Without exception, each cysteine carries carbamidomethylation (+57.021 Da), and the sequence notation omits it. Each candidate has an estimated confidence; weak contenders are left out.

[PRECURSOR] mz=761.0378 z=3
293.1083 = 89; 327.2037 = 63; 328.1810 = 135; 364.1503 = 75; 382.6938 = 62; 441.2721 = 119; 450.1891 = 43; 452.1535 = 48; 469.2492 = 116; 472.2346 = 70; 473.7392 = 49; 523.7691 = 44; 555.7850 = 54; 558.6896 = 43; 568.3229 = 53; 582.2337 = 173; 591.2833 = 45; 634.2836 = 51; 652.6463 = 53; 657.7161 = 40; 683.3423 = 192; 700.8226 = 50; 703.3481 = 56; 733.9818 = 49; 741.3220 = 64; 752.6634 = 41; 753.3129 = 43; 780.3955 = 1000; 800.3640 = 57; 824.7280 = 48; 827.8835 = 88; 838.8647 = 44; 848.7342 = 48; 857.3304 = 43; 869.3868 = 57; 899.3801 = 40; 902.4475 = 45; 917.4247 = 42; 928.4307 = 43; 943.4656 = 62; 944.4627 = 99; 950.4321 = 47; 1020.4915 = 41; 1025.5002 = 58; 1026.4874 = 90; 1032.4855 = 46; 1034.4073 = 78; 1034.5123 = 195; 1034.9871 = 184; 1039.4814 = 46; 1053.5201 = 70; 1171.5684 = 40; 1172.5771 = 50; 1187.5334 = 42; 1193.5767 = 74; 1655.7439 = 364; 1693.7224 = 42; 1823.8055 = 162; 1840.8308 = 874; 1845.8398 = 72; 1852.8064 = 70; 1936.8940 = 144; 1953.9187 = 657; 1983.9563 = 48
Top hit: N[+0.9840]VIIWGNHSSTQYPDVNHAK
Estimated confidence: likely, 70%
Close rivals: NVIIWGN[+0.9840]HSSTQYPDVNHAK - long shot, 10%
Neutral mass: 2280.092 Da
Explained peaks (top candidate): 328.1810 b3; 441.2721 b4; 469.2492 y4; 472.2346 y8++; 568.3229 y5; 683.3423 y6; 780.3955 y7; 827.8835 y15++; 943.4656 y8; 1025.5002 y18-NH3++; 1032.4855 b18++; 1053.5201 y9-H2O; 1172.5771 y10; 1193.5767 b11-NH3; 1823.8055 y16-NH3; 1840.8308 y16; 1936.8940 y17-NH3; 1953.9187 y17

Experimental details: Species of origin: Mus musculus. The sample: material: sperm from caudal epididymis; time: 8 weeks old; multiplexed genotypes: Tmem232 knockout and wild type. The protease here was trypsin. The mass spectrometer was timsTOF Pro. These are deconvoluted peaks, so an ion of higher charge, the precursor included, can appear at its 1+ m/z.